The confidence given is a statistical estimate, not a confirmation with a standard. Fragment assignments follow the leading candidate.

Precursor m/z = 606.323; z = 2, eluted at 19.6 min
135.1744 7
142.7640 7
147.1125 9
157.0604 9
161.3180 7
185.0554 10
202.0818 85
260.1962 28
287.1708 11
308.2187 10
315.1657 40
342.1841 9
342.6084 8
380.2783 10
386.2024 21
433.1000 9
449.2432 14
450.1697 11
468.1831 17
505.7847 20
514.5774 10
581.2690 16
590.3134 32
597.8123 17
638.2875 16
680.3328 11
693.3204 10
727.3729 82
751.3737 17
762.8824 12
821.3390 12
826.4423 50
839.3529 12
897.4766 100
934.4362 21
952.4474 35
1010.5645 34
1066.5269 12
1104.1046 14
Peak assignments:
147.1125,y1
260.1962,y2
590.3134,y5
727.3729,y6
826.4423,y7
897.4766,y8
449.2432,y8^2+
1010.5645,y9
505.7847,y9^2+
202.0818,b2
315.1657,b3
386.2024,b4
952.4474,b9
185.0554,b2-NH3
934.4362,b9-H2O
287.1708,a3
597.8123,p-NH3^2+
468.1831,int HNSE
ID: SNIAVHNSEIK
Probability correct: 99%
Modified residues: none
Share of listed intensity explained: 73%
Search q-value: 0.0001
Protein match: Nuclease SbcCD subunit C (sbcC, Q99UD0)
Location: 556-566
Protein's organism: Staphylococcus aureus
Observed mass: 1210.631 Da

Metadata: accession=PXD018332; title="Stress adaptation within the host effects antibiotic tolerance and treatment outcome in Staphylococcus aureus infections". Biological source: Staphylococcus aureus. The study asks how host-mediated stress (acidic pH, neutrophils, murine abscesses) and antibiotic treatment promote antibiotic-tolerant persisters in Staphylococcus aureus. Proteomics of insoluble protein fractions was used to link protein aggregation with dormancy and regrowth. Insoluble protein fraction digested with trypsin by microwave-assisted digestion (60°C, 30 min), dried, dissolved in 0.1% formic acid; nanoAcquity UPLC coupled to Q Exactive, HCD fragmentation. Experimental condition: extract: insoluble protein fraction, trypsin digest. Protease used: trypsin. The spectra were recorded on Q Exactive.